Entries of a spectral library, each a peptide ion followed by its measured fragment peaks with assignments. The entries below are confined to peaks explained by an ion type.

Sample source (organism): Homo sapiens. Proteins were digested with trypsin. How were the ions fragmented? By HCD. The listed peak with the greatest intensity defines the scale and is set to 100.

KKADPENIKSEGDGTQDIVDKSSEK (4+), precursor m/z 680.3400
129.103:100 = b2^2,
147.114:12 = y1,
396.710:14 = y7^2,
426.236:12 = b4-NH3,
443.261:58 = b4,
453.250:17 = y8^2,
512.799:10 = b9^2,
578.315:16 = y5,
648.318:15 = y24^4,
653.833:29 = y12^2,
675.325:10 = y6-H2O,
675.839:11 = p-H2O^4,
676.087:44 = p-NH3^4,
676.344:71 = p-NH3^4 13C,
693.349:54 = y6,
759.377:67 = y21^3,
776.886:11 = b15-H2O^2,
783.404:11 = b7,
785.884:25 = b15^2,
792.419:85 = y7,
821.395:18 = y23^3,
821.731:40 = y23^3 13C,
847.893:61 = y16^2,
864.090:33 = y24^3,
896.492:29 = b8,
905.500:14 = y8,
907.439:68 = b17^2,
1020.519:37 = y9
ID confidence: high